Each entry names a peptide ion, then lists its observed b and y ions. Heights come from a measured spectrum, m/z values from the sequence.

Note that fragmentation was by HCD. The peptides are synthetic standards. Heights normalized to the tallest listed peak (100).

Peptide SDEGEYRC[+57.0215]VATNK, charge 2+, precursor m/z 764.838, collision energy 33
147.113 52 y_1
203.066 46 b_2
261.156 82 y_2
332.109 14 b_3
362.203 64 y_3
389.130 8 b_4
433.241 41 y_4
499.188 9 b_8++
506.256 13 y_8++
518.173 8 b_5
532.309 7 y_5
548.722 6 b_9++
570.777 2 y_9++
584.240 6 b_10++
599.288 33 y_10++
634.764 5 b_11++
663.809 100 y_11++
681.236 1 b_6
691.786 1 b_12++
692.340 9 y_6
721.322 10 y_12++
837.337 18 b_7
848.441 13 y_7
997.368 24 b_8
1011.504 22 y_8
1096.436 46 b_9
1167.474 78 b_10
1197.568 20 y_10
1268.521 51 b_11
1326.611 5 y_11
1382.564 31 b_12

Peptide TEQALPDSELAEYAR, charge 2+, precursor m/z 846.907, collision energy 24
231.098 3 b_2
359.156 10 b_3
409.219 1 y_3
430.193 24 b_4
538.262 1 y_4
543.277 23 b_5
575.772 3 y_10++
609.299 2 y_5
632.314 2 y_11++
722.383 2 y_6
731.862 4 y_13++
938.458 3 y_8
1053.485 2 y_9
1150.537 100 y_10
1263.622 8 y_11
1334.659 6 y_12

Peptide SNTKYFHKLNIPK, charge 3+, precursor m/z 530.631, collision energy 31
147.113 34 y_1
202.082 35 b_2
244.166 100 y_2
303.130 7 b_3
356.739 11 y_6++
357.250 6 y_3
425.269 11 y_7++
431.225 3 b_4
439.711 13 b_7++
471.293 7 y_4
498.803 7 y_8++
503.759 18 b_8++
560.301 6 b_9++
580.335 22 y_9++
584.377 24 y_5
594.288 5 b_5
617.322 17 b_10++
644.382 23 y_10++
673.864 31 b_11++
694.906 45 y_11++
712.472 22 y_6
722.391 2 b_12++
741.357 6 b_6
751.928 3 y_12++
849.531 5 y_7
878.416 10 b_7
996.599 3 y_8
1159.662 3 y_9

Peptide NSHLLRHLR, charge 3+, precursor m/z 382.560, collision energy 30
175.119 31 y_1
202.082 4 b_2
213.135 4 y_3++
288.203 7 y_2
291.185 6 y_4++
339.141 3 b_3
347.727 32 y_5++
361.209 13 b_6++
404.269 100 y_6++
425.262 15 y_3
472.799 78 y_7++
516.315 56 y_8++

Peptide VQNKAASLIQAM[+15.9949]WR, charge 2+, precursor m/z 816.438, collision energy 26
228.134 40 b_2
342.177 20 b_3
541.309 60 b_5
612.346 40 b_6
702.874 80 y_12++
707.329 40 y_5
766.904 20 y_13++
820.413 40 y_6
1020.530 80 y_8
1091.567 100 y_9
1162.604 100 y_10

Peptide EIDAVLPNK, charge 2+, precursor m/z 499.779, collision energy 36
147.113 4 y_1
243.134 3 b_2
261.156 15 y_2
358.208 100 y_3
429.198 1 b_4
471.293 30 y_4
570.361 9 y_5
641.398 7 y_6
756.425 16 y_7

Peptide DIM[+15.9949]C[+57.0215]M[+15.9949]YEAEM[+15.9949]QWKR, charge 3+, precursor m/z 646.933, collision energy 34
175.119 100 y_1
229.118 56 b_2
303.214 29 y_2
376.154 28 b_3
382.697 16 y_5++
447.219 7 y_6++
482.737 29 y_7++
489.293 34 y_3
536.184 4 b_4
547.258 18 y_8++
617.352 31 y_4
628.790 41 y_9++
683.220 7 b_5
702.308 22 y_10++
764.387 25 y_5
782.323 29 y_11++
855.841 16 y_12++
893.430 18 y_6
964.467 31 y_7
1093.510 18 y_8
1256.573 12 y_9

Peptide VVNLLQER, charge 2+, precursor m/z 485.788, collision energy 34
175.119 17 y_1
199.144 23 b_2
304.162 5 y_2
313.187 19 b_3
426.271 1 b_4
432.220 21 y_3
545.304 44 y_4
658.388 24 y_5
772.431 100 y_6
871.500 12 y_7

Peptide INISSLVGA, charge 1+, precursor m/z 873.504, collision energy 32
228.134 100 b_2
246.145 10 y_3
341.218 38 b_3
359.229 11 y_4
428.250 18 b_4
446.261 2 y_5
515.282 30 b_5
628.366 23 b_6
646.377 2 y_7
727.435 12 b_7

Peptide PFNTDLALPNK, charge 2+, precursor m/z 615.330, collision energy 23
147.113 10 y_1
245.128 38 b_2
261.156 4 y_2
358.208 100 y_3
359.171 18 b_3
460.219 12 b_4
471.293 22 y_4
542.330 18 y_5
575.246 25 b_5
655.414 16 y_6
688.330 12 b_6
759.367 21 b_7
770.441 16 y_7
871.488 21 y_8
872.451 42 b_8
985.531 87 y_9
1132.600 30 y_10